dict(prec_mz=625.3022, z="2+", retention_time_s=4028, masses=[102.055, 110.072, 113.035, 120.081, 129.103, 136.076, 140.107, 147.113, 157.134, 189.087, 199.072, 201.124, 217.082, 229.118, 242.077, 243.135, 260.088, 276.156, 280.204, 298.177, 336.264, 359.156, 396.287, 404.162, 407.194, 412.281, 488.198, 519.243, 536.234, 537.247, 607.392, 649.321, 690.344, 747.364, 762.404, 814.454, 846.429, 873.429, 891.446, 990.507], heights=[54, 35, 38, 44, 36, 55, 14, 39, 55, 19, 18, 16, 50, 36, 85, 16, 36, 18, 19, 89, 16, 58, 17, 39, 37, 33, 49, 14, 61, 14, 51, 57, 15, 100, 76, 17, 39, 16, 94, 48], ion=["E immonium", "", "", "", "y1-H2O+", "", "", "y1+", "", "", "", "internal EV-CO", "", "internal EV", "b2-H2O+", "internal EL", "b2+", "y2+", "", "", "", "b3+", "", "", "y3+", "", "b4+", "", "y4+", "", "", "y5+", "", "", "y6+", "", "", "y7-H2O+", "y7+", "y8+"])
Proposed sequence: (carb)-SEVELLEMEK
Match confidence: 99%
Also possible: none found
Formula: C52H88N12O21S | Calculated monoisotopic mass: 1248.5908 Da | Mass error: -0.7 ppm | Intensity explained: 51% | Bonds covered: 8 of 9 | Source protein: MORC family CW-type zinc finger protein 3 (MORC3, Q14149) | Residues: 835-844 | Neutral mass: 1248.590 Da | Residues the ladder does not order: S1-E2

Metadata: Sample species: Homo sapiens. The sample: strain: U2OS; treatment: untreated; time: 0 h; extract: His10-SUMO-2 conjugate purification (denaturing). Cleaved with trypsin. Precursor fragmentation: HCD.